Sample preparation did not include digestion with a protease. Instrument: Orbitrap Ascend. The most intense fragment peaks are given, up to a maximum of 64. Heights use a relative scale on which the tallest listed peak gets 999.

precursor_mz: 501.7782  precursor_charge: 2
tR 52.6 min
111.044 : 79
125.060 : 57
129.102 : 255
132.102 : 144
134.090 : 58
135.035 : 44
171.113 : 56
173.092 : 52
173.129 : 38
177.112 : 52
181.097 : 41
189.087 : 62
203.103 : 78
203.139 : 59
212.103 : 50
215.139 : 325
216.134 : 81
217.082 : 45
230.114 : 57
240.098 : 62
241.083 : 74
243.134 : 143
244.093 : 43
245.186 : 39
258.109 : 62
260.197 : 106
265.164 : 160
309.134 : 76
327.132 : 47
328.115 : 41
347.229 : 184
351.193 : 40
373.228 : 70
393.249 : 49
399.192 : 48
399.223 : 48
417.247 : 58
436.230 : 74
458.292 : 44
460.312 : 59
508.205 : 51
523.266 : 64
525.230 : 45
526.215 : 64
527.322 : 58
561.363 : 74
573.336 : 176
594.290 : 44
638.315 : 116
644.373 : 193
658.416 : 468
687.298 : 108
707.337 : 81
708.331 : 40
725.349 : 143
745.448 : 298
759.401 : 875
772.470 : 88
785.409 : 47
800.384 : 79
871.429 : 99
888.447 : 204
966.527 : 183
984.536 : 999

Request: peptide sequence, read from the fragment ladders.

The precursor at m/z 501.7782, charge 2+, has a neutral mass of 1001.542 Da.

y ions: C-terminus first, starting mass water plus a proton (19.018):
y1 132.102: +113.084 = L/I
y2 260.197: +128.095 = K
y3 347.229: +87.032 = S
y4 460.312: +113.083 = L/I
y5 561.363: +101.051 = T
y6 658.416: +97.053 = P
y7 745.448: +87.032 = S
Subtracting the last y ion from MH+: 257.10 = tentatively A + W, or E + Q, order unknown

What the steps support is [257.10 Da]SPTLSKL; they leave the rest open. L stands for leucine or isoleucine, which have the same mass.

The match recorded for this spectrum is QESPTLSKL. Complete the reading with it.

QE accounts for the 257.10 gap (calc. 257.101).
Its calculated mass is 1001.539 Da, and the precursor gives 1001.542.

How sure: 99%
Fragment matches:
| m/z | ion |
|---|---|
| 132.102 | y1 |
| 230.114 | a2 |
| 240.098 | b2-18 |
| 241.083 | b2-17 |
| 258.109 | b2 |
| 260.197 | y2 |
| 327.132 | b3-18 |
| 328.115 | b3-17 |
| 347.229 | y3 |
| 373.228 | y7(2+) |
| 399.223 | int SPTL |
| 436.230 | b8(2+) |
| 460.312 | y4 |
| 525.230 | b5-18 |
| 526.215 | b5-17 |
| 527.322 | int PTLSK |
| 561.363 | y5 |
| 638.315 | b6-18 |
| 658.416 | y6 |
| 725.349 | b7-18 |
| 745.448 | y7 |
Further peaks fit a co-eluting peptide: LEDAGVREL [z=2] - b2 243.134, y3 417.247, y5 573.336, y6 644.373, y7 759.401, y8 888.447